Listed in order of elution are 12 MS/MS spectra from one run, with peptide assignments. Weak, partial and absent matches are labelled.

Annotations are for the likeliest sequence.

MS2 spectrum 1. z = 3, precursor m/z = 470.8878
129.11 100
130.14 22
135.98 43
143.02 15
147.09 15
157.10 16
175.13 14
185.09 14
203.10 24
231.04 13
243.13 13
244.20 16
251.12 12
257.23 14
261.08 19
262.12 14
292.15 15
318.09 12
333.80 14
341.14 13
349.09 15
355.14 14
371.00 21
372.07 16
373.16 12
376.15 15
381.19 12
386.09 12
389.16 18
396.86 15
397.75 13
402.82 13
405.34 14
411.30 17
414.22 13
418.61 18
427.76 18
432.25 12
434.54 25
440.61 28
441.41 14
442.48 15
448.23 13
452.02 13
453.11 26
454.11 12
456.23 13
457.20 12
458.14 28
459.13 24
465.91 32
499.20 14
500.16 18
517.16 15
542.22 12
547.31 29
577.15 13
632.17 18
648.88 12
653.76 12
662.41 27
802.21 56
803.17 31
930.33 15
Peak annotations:
147.09,y1 +K
261.08,y2 +N
389.16,y3 +Q
517.16,y4 +Q
632.17,y5 +D
802.21,y7 +GL
930.33,y8 +K
465.91,y8++
547.31,y9++ +Y
662.41,y11++ +N(+0.98)D
203.10,b2 +SN(+0.98)
318.09,b3 +D
333.80,b6++ +YKG
129.11,y1-H2O
243.13,y2-H2O
499.20,y4-H2O
500.16,y4-NH3
185.09,b2-H2O
135.98,imm. Y
803.17,y7 isotope
Best match: SN(+0.98)DYKGLDQQNK 98%

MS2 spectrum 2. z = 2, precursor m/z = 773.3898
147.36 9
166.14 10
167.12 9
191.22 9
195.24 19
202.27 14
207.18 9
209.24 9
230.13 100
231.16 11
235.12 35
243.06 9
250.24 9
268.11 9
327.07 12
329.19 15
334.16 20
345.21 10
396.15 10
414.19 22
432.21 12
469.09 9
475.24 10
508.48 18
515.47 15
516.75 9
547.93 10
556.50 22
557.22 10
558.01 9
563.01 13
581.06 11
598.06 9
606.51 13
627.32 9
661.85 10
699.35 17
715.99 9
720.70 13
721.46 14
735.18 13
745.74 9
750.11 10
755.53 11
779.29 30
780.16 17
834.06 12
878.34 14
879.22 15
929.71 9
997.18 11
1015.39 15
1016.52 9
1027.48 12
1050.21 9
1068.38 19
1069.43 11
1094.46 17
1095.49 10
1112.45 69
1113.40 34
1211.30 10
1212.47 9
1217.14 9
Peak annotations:
147.36,y1 +K
345.21,y3 +PT
432.21,y4 +S
721.46,y6 +TM(+57.02)
230.13,b2 +TQ
329.19,b3 +V
414.19,y4-H2O
202.27,a2
Best match: TQVPHVYTM(+57.02)SPTK 60%; else TQVPH(+57.02)VYTMSPTK 5%

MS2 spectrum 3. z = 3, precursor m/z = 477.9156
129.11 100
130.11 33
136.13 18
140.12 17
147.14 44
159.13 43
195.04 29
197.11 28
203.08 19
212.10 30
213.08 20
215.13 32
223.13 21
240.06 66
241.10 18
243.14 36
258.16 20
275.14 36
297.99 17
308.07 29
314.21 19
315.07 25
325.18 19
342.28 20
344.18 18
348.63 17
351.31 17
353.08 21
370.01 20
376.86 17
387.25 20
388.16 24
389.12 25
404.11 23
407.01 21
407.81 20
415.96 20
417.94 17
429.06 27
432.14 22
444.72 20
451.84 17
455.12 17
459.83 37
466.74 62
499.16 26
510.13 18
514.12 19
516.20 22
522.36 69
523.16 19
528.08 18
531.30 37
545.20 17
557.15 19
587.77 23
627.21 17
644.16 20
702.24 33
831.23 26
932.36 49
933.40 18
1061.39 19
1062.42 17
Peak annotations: none made
Best match: unknown

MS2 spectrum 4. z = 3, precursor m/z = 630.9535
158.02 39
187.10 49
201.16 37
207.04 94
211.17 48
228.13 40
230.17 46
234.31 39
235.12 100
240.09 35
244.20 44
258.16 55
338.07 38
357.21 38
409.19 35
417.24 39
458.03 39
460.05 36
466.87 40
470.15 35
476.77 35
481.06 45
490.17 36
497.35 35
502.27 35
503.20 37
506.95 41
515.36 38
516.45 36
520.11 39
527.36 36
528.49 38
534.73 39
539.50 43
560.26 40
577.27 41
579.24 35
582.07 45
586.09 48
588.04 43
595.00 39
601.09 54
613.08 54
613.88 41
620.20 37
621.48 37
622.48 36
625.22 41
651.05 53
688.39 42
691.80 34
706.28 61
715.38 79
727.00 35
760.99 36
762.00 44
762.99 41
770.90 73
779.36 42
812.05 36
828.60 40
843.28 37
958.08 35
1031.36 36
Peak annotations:
234.31,y2 +SK
706.28,y6
843.28,y7 +H
651.05,y11++
715.38,y12++ +E
235.12,b2 +YA
207.04,a2
520.11,y5 or y13+++
625.22,prec-H2O+++
Best match: YAVQEVDQDHE(+57.02)QGTSK 45%; else YAVQEVDQDH(+57.02)EQGTSK 15%; else YAVQEVDQDHEQGTSK(+57.02) 10%

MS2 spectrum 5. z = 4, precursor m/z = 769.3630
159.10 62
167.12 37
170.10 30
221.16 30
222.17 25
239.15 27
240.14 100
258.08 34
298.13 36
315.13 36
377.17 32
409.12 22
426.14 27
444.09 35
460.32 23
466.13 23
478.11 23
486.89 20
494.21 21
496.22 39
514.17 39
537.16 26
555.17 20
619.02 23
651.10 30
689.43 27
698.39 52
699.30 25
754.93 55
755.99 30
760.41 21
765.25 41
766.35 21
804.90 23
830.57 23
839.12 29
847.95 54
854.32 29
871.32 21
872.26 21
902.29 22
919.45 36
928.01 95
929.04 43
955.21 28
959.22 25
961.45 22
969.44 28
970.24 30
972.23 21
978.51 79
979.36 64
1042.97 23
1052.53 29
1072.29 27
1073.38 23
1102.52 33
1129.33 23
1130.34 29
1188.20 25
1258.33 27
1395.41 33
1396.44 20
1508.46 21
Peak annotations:
377.17,y3 +TEK
514.17,y4 +H
651.10,y5 +H
765.25,y6 +N
959.22,y7 +H(+57.02)
1072.29,y8 +L
1129.33,y9 +G
1395.41,y11 +HE
698.39,y11++
754.93,y12++ +L
804.90,y13++ +V
847.95,y14++ +S
928.01,y15++ +C(+57.02)
619.02,y15+++
978.51,y16++ +T
1102.52,y18++ +TF
1188.20,y20++ +GN
258.08,b2 +EK
444.09,b3 +W
871.32,b7
972.23,b8 +T
486.89,b8++
969.44,y16-H2O++
1042.97,y17-H2O++
426.14,b3-H2O
555.17,b4-NH3
854.32,b7-NH3 or b21+++
159.10,imm. W
766.35,y6 isotope
1073.38,y8 isotope
1396.44,y11 isotope
Best match: EKWQQGNTFTC(+57.02)SVLHEGLH(+57.02)NHHTEK 25%; else EKWQQGNTFTC(+57.02)SVLH(+57.02)EGLHNHHTEK 25%; else EKWQQGNTFTC(+57.02)SVLHE(+57.02)GLHNHHTEK 20%

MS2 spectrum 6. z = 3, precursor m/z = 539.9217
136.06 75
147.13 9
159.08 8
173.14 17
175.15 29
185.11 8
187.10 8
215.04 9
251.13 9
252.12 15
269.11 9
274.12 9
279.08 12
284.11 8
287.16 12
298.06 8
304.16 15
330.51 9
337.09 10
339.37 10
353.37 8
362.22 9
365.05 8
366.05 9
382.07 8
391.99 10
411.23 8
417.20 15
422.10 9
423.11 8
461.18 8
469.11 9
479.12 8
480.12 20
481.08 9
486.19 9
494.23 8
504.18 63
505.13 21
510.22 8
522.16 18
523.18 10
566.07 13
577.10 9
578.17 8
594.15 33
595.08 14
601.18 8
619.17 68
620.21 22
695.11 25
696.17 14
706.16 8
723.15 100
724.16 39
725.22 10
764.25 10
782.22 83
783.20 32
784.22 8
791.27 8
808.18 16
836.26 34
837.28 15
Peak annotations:
175.15,y1 +R
304.16,y2 +E
417.20,y3 +I
504.18,y4 +S
619.17,y5 +D
782.22,y6 +Y
365.05,b3 +GH(+57.02)I
480.12,b4 +D
594.15,b5 +N
298.06,b5++
723.15,b6 +E
362.22,b6++
836.26,b7 +L
486.19,y4-H2O
577.10,b5-NH3
337.09,a3
601.18,b10++ or y5-H2O
136.06,imm. Y
505.13,y4 isotope
595.08,b5 isotope
620.21,y5 isotope
724.16,b6 isotope
783.20,y6 isotope
837.28,b7 isotope
Best match: GH(+57.02)IDNELYDSIER 40%; else (+57.02)-GHIDNELYDSIER 35%

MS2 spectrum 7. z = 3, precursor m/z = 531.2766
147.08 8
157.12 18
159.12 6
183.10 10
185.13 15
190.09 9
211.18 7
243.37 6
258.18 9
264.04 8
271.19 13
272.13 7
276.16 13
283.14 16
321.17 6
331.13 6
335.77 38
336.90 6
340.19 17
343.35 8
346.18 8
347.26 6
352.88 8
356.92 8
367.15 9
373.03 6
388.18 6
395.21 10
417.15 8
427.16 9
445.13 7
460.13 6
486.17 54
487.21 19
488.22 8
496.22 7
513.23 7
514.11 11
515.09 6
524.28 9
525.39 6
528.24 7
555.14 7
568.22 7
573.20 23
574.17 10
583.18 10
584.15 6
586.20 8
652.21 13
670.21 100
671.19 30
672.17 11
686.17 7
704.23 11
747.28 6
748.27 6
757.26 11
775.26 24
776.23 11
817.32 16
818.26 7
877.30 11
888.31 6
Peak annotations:
147.08,y1 +K
276.16,y2 +E
486.17,y4 +PI
573.20,y5 +S
670.21,y6 +P
335.77,y6++
817.32,y7 +F
888.31,y8 +A
346.18,b2 +(+57.02)-C(+57.02)K
445.13,b3 +V
704.23,b6 +TSA
775.26,b7 +A
388.18,b7++
555.14,y5-H2O
652.21,y6-H2O
427.16,b3-H2O
528.24,b4-H2O
686.17,b6-H2O
757.26,b7-H2O
417.15,a3
487.21,y4 isotope
671.19,y6 isotope
776.23,b7 isotope
818.26,y7 isotope
Best match: (+57.02)-C(+57.02)KVTSAAFPSPIEK 50%; else C(+57.02)K(+57.02)VTSAAFPSPIEK 20%

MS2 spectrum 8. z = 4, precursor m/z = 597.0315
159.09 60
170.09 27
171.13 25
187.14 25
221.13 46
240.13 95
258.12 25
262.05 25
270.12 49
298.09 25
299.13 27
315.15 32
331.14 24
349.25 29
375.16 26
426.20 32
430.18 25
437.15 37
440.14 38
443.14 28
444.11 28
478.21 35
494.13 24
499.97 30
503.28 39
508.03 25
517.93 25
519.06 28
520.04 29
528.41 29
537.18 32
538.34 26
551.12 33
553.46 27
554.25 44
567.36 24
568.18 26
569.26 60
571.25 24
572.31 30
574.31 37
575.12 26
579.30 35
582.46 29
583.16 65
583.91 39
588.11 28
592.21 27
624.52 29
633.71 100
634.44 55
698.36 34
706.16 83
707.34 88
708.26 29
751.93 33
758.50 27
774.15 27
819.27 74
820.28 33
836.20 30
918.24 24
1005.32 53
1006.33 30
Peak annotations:
270.12,y2 +HN
440.14,y4 +GL
569.26,y5 +E
706.16,y6 +H
819.27,y7 +L
918.24,y8 +V
1005.32,y9 +S
503.28,y9++
583.16,y10++ +C(+57.02)
633.71,y11++ +T
707.34,y12++ +F
258.12,b2 +EK
572.31,b4 +WQ
751.93,b19+++
159.09,imm. W
820.28,y7 isotope
1006.33,y9 isotope
Best match: EKWQQGNTFTC(+57.02)SVLHEGLHN 99%

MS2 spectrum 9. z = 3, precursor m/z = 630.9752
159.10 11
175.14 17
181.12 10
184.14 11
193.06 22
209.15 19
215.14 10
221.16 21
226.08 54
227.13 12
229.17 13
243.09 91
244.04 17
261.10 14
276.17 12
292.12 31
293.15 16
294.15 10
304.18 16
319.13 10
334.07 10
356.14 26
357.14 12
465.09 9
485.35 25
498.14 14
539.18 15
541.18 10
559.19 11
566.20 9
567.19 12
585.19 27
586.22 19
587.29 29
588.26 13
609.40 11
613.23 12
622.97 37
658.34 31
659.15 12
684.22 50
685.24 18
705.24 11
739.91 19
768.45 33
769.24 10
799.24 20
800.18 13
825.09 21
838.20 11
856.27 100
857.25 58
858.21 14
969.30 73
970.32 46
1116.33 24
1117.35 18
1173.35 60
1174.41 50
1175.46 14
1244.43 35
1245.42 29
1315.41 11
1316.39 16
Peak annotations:
175.14,y1 +R
304.18,y2 +E
498.14,y3 +H(+57.02)
585.19,y4 +S
684.22,y5 +V
799.24,y6 +D
856.27,y7 +G
969.30,y8 +L
485.35,y8++
1116.33,y9 +F
1173.35,y10 +G
587.29,y10++
1244.43,y11 +A
622.97,y11++
1315.41,y12 +A
658.34,y12++
739.91,y13++ +Y
768.45,y14++ +G
825.09,y15++ +I
243.09,b2 +NQ
356.14,b3 +I
567.19,y4-H2O
838.20,y7-H2O
215.14,a2
559.19,b5-NH3 or y9++
685.24,y5 isotope
800.18,y6 isotope
857.25,y7 isotope
970.32,y8 isotope
1117.35,y9 isotope
1174.41,y10 isotope
1245.42,y11 isotope
Best match: NQIGYAAGFLGDVSH(+57.02)ER 70%

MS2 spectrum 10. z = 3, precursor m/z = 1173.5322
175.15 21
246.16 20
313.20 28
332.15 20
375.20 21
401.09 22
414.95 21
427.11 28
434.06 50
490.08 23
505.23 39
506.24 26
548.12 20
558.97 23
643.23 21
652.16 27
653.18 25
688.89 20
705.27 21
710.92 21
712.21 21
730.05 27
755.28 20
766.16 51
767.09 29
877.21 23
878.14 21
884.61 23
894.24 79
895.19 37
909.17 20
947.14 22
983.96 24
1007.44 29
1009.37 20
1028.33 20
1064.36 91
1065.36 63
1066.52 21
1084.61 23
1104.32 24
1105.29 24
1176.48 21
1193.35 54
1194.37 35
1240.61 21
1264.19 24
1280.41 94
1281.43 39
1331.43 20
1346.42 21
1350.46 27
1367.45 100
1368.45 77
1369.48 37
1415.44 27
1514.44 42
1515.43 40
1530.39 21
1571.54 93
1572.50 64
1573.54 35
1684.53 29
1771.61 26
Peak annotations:
434.06,y4
505.23,y5 +A
652.16,y6 +F
766.16,y7 +N
894.24,y8 +Q
1007.44,y9 +I
1064.36,y10 +G
1193.35,y11 +E
1280.41,y12 +S
1367.45,y13 +S
1571.54,y15 +GF
1684.53,y16 +L
1771.61,y17 +S
490.08,b5
1104.32,b11
1415.44,b14 +PVD
1530.39,b15 +D
1350.46,y13-NH3
558.97,b6-H2O
877.21,y8-NH3 or y17-H2O++
1514.44,y14 or y29++
767.09,y7 isotope
895.19,y8 isotope
1065.36,y10 isotope
1194.37,y11 isotope
1281.43,y12 isotope
1368.45,y13 isotope
1572.50,y15 isotope
Best match: GTSEDSKPTNSPVDDESSLGFSSEGIQNFASTAR via the M+1 peak 85%

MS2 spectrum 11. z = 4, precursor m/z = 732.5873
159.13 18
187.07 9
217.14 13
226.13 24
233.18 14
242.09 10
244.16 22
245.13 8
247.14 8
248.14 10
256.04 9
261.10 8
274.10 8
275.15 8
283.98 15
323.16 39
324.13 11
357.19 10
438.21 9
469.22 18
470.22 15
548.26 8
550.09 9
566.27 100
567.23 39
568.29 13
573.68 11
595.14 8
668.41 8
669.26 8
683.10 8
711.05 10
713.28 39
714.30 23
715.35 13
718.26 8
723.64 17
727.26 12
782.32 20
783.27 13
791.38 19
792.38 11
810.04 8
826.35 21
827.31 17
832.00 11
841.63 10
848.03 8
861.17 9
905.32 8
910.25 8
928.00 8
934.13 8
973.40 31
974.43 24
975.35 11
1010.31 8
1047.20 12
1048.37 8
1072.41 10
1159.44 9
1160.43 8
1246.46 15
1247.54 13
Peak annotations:
244.16,y2 +PK
469.22,y4 +PK
566.27,y5 +P
713.28,y6 +F
357.19,y6++
826.35,y7 +I
973.40,y8 +F
1072.41,y9 +V
1159.44,y10 +S
1246.46,y11 +S
810.04,y15++
550.09,b5
727.26,b13++
548.26,y5-H2O
247.14,a3
567.23,y5 isotope
714.30,y6 isotope
974.43,y8 isotope
1160.43,y10 isotope
1247.54,y11 isotope
Best match: C(+57.02)GGDC(+57.02)KPC(+57.02)IC(+57.02)TGSEVSSVFIFPPKPK 90%

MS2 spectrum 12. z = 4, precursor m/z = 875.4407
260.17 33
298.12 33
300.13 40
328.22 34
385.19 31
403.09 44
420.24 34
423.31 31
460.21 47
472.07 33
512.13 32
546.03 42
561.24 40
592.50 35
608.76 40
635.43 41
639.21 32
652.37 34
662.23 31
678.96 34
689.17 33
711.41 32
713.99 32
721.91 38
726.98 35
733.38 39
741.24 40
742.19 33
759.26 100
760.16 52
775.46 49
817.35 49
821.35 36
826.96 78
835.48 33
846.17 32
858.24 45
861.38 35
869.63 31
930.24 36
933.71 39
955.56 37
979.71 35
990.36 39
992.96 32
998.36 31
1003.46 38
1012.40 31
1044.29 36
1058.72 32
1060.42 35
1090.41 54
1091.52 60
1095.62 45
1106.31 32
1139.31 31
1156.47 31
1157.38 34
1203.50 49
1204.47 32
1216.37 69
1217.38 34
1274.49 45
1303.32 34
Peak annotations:
260.17,y2 +IK
460.21,y4 +SI
662.23,y6 +SD
759.26,y7 +P
1003.46,y9 +MI
1090.41,y10 +S
1203.50,y11 +L
1274.49,y12 +A
826.96,y15++ +IQH
990.36,y18++ +NPD
1058.72,y19++ +H
817.35,b13++
760.16,y7 isotope
Best match: YKQESYDQNILHNPDIQHALSMIPSDSIIK via the M+1 peak 99%

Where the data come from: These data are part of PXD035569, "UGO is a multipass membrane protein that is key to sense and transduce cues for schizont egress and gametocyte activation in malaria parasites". The specimen is from Plasmodium berghei ANKA. Sample details: strain: ANKA; material: purified gametocytes; extract: co-immunoprecipitation, on-bead trypsin digest. Protease: trypsin. The mass spectrometer was Orbitrap Fusion Lumos. Expect fragment mass errors of up to 0.5 m/z.